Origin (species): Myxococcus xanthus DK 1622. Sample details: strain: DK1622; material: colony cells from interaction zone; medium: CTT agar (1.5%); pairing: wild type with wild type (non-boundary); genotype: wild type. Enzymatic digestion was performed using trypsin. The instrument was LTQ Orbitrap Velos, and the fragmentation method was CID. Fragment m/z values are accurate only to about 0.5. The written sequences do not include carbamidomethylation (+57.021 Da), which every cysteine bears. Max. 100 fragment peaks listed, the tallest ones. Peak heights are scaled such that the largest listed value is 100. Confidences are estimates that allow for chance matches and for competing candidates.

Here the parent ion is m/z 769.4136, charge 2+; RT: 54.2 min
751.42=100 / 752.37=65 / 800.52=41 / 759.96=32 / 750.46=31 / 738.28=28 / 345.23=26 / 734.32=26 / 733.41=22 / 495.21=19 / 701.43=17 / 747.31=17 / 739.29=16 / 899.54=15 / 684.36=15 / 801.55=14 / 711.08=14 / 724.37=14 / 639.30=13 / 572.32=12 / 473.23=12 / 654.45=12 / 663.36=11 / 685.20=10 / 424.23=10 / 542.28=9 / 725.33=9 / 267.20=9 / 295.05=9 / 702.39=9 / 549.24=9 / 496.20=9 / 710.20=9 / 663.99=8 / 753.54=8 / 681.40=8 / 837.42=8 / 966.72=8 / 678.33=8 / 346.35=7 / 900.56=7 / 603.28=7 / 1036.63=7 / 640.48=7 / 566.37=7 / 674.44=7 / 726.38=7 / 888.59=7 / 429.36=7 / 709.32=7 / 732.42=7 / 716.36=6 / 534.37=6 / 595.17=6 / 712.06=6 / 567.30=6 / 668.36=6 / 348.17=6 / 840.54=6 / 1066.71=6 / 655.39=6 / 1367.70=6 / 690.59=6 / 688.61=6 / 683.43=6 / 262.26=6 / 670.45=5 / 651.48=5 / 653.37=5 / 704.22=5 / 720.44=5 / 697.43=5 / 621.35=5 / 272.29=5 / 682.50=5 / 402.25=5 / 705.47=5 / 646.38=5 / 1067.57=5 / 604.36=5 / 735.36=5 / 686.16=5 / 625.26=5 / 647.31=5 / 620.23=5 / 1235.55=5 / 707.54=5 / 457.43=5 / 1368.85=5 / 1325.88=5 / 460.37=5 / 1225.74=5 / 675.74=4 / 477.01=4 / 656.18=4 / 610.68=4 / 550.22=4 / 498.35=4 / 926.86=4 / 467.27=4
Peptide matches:
  LVSDSHVVEVAVQR	good, 90%
Modifications: none
Monoisotopic mass: 1536.8260 Da
Mass error: -8.7 ppm
Explained intensity: 28%
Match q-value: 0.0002
Protein: Uncharacterized protein (MXAN_7516, Q1CXJ3)
Protein's organism: Myxococcus xanthus
Precursor neutral mass: 1536.813 Da
Matched peaks: 272.29 -> a3+, 402.25 -> y3+, 473.23 -> y4+, 572.32 -> y5+, 621.35 -> b6-H2O+, 639.30 -> b6+, 654.45 -> y12-H2O++, 663.36 -> y12++, 683.43 -> y6-H2O+, 684.36 -> y6-NH3+, 701.43 -> y6+, 702.39 -> y6+ isotope, 720.44 -> b7-H2O+, 738.28 -> b7+, 739.29 -> b7+ isotope, 759.96 -> precursor-H2O++, 800.52 -> y7+, 801.55 -> y7+ isotope, 837.42 -> b8+, 899.54 -> y8+, 900.56 -> y8+ isotope, 1036.63 -> y9+